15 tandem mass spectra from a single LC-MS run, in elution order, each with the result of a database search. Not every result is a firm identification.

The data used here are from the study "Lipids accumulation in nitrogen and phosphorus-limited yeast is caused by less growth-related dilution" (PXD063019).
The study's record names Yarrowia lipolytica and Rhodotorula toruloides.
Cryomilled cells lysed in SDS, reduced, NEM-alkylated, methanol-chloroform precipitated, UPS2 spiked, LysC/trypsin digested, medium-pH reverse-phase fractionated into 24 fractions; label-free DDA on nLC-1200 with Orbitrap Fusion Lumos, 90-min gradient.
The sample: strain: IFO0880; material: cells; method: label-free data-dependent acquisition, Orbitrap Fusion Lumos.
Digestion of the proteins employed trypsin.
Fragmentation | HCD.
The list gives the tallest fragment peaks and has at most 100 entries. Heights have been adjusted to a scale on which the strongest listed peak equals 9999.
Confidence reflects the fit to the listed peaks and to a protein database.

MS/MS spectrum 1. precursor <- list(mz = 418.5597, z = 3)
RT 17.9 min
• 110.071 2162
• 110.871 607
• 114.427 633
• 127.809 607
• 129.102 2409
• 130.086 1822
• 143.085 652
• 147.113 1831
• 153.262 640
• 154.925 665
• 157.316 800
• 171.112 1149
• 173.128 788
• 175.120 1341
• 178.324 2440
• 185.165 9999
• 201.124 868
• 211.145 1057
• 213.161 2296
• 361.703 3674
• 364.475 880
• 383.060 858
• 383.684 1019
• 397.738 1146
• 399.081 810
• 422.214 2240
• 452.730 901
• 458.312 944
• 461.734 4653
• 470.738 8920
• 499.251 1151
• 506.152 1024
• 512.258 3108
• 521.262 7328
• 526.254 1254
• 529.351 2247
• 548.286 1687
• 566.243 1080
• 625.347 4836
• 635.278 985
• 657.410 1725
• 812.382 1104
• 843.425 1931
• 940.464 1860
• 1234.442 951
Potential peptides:
#1 LVTPGTHTYHK: strong
Mass error: +0.7 ppm
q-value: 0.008
Peak assignments: 110.07 is imm H, 129.10 is y1-H2O, 130.09 is y1-NH3, 147.11 is y1, 173.13 is internal-VT-CO, 185.17 is a2, 201.12 is internal-VT, 213.16 is b2, 422.21 is y7++, 461.73 is y8-H2O++, 470.74 is y8++, 512.26 is y9-H2O++, 521.26 is y9++, 548.29 is y4, 843.43 is y7, 940.46 is y8

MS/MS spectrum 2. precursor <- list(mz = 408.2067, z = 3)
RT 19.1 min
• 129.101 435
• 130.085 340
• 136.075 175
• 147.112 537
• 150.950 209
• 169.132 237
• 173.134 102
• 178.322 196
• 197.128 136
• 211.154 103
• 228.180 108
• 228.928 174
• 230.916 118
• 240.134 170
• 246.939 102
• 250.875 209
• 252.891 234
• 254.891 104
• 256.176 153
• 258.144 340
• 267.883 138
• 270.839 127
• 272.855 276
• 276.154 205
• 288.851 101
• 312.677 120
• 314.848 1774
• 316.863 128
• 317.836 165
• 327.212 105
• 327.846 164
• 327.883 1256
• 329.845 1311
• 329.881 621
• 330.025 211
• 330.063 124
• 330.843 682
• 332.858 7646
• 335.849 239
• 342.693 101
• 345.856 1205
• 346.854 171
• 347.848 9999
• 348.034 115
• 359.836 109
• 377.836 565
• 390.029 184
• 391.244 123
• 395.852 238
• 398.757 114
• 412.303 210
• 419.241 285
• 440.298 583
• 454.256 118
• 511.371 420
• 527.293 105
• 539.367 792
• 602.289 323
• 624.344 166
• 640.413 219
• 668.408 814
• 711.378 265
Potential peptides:
#1 EDAPVSPTAAHK: moderate
Peak assignments: 129.10 is y1-H2O, 130.09 is y1-NH3, 147.11 is y1, 312.68 is y6++, 454.26 is y9++, 527.29 is y5, 624.34 is y6, 711.38 is y7

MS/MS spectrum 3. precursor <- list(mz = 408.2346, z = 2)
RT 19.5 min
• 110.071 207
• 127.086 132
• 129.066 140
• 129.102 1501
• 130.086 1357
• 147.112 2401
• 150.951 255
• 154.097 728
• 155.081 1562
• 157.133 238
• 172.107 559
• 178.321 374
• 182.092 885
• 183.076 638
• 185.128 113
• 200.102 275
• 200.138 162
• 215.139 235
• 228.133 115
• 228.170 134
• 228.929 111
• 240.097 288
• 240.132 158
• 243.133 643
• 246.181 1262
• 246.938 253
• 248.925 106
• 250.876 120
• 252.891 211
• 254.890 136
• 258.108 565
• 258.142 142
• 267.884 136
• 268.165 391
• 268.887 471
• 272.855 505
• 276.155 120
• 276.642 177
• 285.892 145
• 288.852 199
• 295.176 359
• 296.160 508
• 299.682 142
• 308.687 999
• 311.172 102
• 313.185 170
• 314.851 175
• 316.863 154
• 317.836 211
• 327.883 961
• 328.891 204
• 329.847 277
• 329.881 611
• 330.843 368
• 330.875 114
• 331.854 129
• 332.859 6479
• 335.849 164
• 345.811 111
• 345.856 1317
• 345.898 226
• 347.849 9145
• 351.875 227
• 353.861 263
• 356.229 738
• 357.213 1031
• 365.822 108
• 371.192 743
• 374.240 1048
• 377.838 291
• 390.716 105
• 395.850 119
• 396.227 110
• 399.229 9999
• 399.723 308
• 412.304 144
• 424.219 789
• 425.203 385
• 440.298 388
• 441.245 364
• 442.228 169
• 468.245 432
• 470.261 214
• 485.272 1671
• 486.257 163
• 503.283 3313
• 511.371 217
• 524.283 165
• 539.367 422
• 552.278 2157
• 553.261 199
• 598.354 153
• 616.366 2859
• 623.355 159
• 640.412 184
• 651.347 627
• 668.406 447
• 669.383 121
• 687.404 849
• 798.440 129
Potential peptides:
#1 QALEQVK: strong
Mass error: -0.3 ppm
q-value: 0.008
Peak assignments: 129.10 is y1-H2O, 130.09 is y1-NH3, 147.11 is y1, 157.13 is internal-AL-CO, 172.11 is a2, 182.09 is b2-H2O, 183.08 is b2-NH3, 185.13 is internal-AL, 200.10 is b2, 200.14 is internal-QV-CO, 215.14 is internal-LE-CO, 228.13 is internal-QV, 228.17 is y2-H2O, 240.10 is internal-EQ-H2O, 243.13 is internal-LE, 246.18 is y2, 258.11 is internal-EQ, 295.18 is b3-H2O, 296.16 is b3-NH3, 299.68 is y5-H2O++, 308.69 is y5++, 313.19 is b3, 356.23 is y3-H2O, 357.21 is y3-NH3, 371.19 is internal-LEQ, 374.24 is y3, 399.23 is precursor-H2O++, 399.72 is precursor-NH3++, 424.22 is b4-H2O, 425.20 is b4-NH3, 442.23 is b4, 470.26 is internal-LEQV, 485.27 is y4-H2O, 486.26 is y4-NH3, 503.28 is y4, 552.28 is b5-H2O, 553.26 is b5-NH3, 598.35 is y5-H2O, 616.37 is y5, 651.35 is b6-H2O, 687.40 is y6

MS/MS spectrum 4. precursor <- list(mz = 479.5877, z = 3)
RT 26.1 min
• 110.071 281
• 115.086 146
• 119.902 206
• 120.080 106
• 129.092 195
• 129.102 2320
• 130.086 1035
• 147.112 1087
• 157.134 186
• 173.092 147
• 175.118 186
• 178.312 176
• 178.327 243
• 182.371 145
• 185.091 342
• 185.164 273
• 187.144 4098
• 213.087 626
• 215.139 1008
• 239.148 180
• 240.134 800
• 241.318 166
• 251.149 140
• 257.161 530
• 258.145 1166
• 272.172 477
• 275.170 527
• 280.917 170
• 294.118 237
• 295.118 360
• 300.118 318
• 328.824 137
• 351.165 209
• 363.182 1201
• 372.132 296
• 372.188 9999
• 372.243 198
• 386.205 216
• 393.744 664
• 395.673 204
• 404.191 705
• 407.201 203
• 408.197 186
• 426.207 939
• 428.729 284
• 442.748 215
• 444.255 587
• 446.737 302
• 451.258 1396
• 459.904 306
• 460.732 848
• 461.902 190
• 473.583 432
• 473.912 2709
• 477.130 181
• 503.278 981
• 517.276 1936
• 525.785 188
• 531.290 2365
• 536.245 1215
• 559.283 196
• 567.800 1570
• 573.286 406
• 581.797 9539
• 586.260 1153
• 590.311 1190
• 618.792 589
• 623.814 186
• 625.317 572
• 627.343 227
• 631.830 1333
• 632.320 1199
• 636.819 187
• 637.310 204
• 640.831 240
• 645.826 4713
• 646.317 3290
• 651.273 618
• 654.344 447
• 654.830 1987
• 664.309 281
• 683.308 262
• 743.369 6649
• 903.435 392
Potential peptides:
#1 RSYEDRIIEQK: very strong
Mass error: -0.5 ppm
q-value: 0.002
Peak assignments: 129.10 is y1-H2O, 130.09 is y1-NH3, 147.11 is y1, 257.16 is y2-H2O, 258.15 is y2-NH3, 275.17 is y2, 386.21 is y3-H2O, 393.74 is y6++, 395.67 is b6-NH3++, 404.19 is b6++, 407.20 is b3, 442.75 is y7-NH3++, 451.26 is y7++, 460.73 is b7++, 473.58 is precursor-H2O+++, 473.91 is precursor-NH3+++, 517.28 is b8++, 536.25 is b4, 573.29 is b9-NH3++, 581.80 is b9++, 631.83 is y10-H2O++, 632.32 is y10-NH3++, 636.82 is b10-H2O++, 637.31 is b10-NH3++, 640.83 is y10++, 645.83 is b10++, 651.27 is b5, 903.44 is b7-NH3

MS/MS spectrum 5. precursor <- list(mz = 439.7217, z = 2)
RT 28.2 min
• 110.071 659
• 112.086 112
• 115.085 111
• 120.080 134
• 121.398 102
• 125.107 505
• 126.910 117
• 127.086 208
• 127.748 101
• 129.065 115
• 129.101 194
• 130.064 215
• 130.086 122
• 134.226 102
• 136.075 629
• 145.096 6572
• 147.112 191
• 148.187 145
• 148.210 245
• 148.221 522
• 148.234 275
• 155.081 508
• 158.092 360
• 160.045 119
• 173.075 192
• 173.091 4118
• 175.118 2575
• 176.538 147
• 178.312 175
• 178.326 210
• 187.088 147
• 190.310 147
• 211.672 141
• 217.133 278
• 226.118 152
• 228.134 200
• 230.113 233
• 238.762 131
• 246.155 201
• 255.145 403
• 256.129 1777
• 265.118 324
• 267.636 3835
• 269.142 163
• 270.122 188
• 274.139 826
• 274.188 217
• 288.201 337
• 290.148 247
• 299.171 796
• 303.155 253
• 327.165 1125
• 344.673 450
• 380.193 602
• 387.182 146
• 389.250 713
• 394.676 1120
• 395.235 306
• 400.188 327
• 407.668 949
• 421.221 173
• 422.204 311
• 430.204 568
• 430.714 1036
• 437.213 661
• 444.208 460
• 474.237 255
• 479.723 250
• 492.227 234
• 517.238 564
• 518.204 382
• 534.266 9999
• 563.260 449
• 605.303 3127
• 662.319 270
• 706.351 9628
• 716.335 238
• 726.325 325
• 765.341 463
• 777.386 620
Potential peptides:
#1 TATAPFDR: very strong
Mass error: -0.6 ppm
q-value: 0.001
Peak assignments: 112.09 is imm R-NH3, 120.08 is imm F, 145.10 is a2, 155.08 is b2-H2O, 158.09 is y1-NH3, 173.09 is b2, 175.12 is y1, 256.13 is b3-H2O, 267.64 is y4++, 274.14 is b3, 290.15 is y2, 303.16 is y5++, 327.17 is b4-H2O, 344.67 is y6-H2O++, 380.19 is y7-H2O++, 430.71 is precursor-H2O++, 437.21 is y3, 517.24 is y4-NH3, 534.27 is y4, 605.30 is y5, 706.35 is y6, 777.39 is y7

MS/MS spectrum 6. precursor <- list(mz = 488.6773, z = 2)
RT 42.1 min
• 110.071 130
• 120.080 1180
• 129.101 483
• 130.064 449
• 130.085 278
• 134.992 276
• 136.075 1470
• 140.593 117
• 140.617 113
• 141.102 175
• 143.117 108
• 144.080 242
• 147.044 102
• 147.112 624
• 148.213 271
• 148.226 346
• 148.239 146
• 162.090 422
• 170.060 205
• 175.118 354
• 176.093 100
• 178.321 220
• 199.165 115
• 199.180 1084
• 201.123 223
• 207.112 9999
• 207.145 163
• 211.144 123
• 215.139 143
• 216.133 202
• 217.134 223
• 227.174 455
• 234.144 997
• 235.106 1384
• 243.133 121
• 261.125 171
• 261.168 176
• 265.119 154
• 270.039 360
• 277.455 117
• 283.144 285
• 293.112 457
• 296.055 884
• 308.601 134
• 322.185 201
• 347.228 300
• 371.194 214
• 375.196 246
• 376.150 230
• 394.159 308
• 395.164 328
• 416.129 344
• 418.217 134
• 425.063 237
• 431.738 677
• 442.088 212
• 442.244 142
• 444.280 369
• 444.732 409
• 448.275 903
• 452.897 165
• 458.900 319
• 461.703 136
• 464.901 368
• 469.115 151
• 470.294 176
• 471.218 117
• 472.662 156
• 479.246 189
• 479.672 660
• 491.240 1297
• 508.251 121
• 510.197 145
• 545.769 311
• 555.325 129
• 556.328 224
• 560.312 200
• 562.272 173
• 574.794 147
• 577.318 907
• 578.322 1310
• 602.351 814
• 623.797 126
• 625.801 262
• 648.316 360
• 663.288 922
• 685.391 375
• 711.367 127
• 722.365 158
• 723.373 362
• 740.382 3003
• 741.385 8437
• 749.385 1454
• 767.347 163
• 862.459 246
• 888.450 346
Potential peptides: no reliable match

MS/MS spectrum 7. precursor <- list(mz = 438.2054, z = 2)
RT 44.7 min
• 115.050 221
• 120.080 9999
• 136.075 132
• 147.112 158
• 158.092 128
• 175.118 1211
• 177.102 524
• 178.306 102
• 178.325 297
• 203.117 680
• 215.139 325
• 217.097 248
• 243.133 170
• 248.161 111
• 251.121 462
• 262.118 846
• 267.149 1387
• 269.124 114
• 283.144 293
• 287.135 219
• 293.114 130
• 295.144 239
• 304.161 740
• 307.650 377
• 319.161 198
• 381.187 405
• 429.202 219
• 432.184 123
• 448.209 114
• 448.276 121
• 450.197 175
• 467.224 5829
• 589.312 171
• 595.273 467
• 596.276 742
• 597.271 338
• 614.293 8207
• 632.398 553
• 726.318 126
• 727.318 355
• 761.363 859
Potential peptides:
#1 GGFFYER: strong
Mass error: -1.3 ppm
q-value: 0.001
Peak assignments: 115.05 is b2, 120.08 is imm F, 136.08 is imm Y, 158.09 is y1-NH3, 175.12 is y1, 262.12 is b3, 267.15 is internal-FF-CO, 287.14 is y2-NH3, 293.11 is internal-YE, 295.14 is internal-FF, 304.16 is y2, 307.65 is y4++, 381.19 is y5++, 429.20 is precursor-H2O++, 450.20 is y3-NH3, 467.22 is y3, 596.28 is y4-H2O, 597.27 is y4-NH3, 614.29 is y4, 761.36 is y5

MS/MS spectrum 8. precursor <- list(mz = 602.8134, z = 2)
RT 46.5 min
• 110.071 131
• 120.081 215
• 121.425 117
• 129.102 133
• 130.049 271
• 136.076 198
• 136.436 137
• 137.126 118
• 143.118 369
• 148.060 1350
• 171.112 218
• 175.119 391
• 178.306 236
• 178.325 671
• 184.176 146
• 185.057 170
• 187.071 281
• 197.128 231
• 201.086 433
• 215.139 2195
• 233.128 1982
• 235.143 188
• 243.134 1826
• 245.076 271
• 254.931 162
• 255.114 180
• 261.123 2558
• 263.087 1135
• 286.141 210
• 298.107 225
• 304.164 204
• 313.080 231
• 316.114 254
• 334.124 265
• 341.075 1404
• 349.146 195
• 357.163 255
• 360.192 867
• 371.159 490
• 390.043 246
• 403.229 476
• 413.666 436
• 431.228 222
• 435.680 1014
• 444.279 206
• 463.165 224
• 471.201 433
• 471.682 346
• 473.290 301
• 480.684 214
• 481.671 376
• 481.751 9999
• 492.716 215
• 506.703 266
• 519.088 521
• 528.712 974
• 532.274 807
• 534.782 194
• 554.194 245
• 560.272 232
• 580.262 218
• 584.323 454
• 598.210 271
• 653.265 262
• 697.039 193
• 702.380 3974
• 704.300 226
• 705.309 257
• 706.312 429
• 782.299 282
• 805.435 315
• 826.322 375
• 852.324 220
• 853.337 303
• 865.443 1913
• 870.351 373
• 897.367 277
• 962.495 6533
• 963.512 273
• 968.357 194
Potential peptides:
#1 LEPYVAEVER: strong
Mass error: -1.1 ppm
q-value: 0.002
Peak assignments: 136.08 is imm Y, 143.12 is internal-VA-CO, 171.11 is internal-VA, 175.12 is y1, 201.09 is internal-AE, 215.14 is a2, 233.13 is internal-PY-CO, 243.13 is b2, 261.12 is internal-PY, 304.16 is y2, 360.19 is internal-PYV, 403.23 is y3, 431.23 is internal-PYVA, 481.75 is y8++, 532.27 is y4, 560.27 is internal-PYVAE, 702.38 is y6, 865.44 is y7, 962.50 is y8

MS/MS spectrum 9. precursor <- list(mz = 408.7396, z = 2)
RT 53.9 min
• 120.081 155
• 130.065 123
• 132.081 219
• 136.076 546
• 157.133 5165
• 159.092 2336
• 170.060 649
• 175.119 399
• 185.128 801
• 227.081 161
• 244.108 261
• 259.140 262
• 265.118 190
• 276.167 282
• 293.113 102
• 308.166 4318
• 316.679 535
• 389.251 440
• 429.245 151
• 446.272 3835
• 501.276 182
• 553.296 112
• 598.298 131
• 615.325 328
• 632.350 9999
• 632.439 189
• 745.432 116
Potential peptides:
#1 AIWGLTR: very strong
Mass error: -0.9 ppm
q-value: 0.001
Peak assignments: 157.13 is a2, 159.09 is imm W, 175.12 is y1, 185.13 is b2, 244.11 is internal-WG, 259.14 is y2-NH3, 276.17 is y2, 308.17 is y5-NH3++, 316.68 is y5++, 389.25 is y3, 429.25 is y4-NH3, 446.27 is y4, 615.33 is y5-NH3, 632.35 is y5, 745.43 is y6

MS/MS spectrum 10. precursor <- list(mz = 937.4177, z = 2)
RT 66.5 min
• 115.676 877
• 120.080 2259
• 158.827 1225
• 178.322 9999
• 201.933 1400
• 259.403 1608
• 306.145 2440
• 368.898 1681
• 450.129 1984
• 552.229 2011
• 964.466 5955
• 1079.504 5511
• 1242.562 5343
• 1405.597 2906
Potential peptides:
#1 TGFYYYDGPEITYER: strong
Mass error: +0.1 ppm
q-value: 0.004
Peak assignments: 120.08 is imm F, 306.15 is b3, 964.47 is y8, 1079.50 is y9, 1242.56 is y10

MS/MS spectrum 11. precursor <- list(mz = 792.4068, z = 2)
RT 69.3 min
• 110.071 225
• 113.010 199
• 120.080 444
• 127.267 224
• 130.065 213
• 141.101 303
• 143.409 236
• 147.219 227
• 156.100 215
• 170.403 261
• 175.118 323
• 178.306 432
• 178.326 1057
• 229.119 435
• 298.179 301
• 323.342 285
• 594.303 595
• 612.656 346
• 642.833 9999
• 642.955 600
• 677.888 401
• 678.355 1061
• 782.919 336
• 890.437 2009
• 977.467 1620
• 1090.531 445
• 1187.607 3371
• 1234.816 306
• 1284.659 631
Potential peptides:
#1 LDAPPLSPDQFEVR: very strong
Mass error: -0.0 ppm
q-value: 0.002
Protein: C-3 sterol dehydrogenase (FGENESH: predicted gene_4.198, A0A0K3CH90)
Peak assignments: 120.08 is imm F, 175.12 is y1, 229.12 is b2, 594.30 is y10++, 642.83 is y11++, 678.36 is y5, 890.44 is y7, 977.47 is y8, 1187.61 is y10, 1284.66 is y11

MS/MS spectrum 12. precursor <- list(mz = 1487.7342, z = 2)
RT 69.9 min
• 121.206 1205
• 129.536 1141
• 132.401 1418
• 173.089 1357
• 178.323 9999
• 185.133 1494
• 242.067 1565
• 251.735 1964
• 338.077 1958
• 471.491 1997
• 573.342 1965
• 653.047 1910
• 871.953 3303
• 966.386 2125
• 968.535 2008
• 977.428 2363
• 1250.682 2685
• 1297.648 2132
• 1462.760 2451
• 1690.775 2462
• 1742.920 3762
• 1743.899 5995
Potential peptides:
#1 TADLSSDSLSPASPPSPNPDAPSPLPSTLR: weak
Peak assignments: 573.34 is y5, 871.95 is y17++, 977.43 is b10, 1250.68 is y12, 1742.92 is y17

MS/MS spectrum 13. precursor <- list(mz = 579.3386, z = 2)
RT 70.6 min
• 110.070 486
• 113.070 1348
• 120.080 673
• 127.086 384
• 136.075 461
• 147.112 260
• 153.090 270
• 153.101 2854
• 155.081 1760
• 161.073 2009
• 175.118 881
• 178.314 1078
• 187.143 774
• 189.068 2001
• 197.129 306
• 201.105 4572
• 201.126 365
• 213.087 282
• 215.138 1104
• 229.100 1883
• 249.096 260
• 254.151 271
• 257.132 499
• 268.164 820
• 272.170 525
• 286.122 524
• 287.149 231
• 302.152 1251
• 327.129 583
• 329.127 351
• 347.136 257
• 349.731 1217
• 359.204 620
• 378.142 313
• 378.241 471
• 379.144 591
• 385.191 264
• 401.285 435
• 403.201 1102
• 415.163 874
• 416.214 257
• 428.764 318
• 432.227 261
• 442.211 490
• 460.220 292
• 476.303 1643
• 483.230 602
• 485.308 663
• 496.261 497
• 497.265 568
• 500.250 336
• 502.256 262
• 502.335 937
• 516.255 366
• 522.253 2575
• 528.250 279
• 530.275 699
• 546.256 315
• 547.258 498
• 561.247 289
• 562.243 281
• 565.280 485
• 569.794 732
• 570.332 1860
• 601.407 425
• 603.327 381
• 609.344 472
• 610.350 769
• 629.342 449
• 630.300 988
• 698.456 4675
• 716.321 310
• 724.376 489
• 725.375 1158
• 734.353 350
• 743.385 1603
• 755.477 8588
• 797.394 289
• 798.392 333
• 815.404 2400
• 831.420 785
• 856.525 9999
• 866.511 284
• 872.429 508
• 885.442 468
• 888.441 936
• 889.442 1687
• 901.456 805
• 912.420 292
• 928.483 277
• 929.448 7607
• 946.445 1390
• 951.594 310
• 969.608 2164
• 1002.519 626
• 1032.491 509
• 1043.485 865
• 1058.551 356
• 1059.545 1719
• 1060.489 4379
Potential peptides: unidentified

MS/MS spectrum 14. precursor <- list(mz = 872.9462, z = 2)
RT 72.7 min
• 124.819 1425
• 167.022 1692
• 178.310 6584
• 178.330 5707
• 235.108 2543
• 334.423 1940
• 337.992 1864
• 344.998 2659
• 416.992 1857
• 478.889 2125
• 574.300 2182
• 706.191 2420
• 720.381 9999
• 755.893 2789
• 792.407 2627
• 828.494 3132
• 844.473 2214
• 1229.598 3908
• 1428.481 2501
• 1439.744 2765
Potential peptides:
#1 YAAPLDANELIAQAER: strong
Mass error: -0.8 ppm
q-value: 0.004
Peak assignments: 235.11 is b2, 574.30 is y5, 720.38 is y13++, 755.89 is y14++, 1229.60 is y11, 1439.74 is y13

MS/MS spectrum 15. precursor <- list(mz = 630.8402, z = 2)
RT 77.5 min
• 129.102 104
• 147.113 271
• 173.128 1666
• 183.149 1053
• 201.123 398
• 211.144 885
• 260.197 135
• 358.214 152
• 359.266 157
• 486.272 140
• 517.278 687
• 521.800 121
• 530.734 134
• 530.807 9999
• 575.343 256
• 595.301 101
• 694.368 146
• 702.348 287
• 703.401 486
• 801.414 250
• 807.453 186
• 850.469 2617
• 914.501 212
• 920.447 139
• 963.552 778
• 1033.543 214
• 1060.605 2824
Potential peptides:
#1 VGAPEIVFSWR: strong
Mass error: -0.3 ppm
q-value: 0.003
Peak assignments: 129.10 is a2, 517.28 is y8++, 595.30 is y4, 694.37 is y5, 807.45 is y6, 1033.54 is y8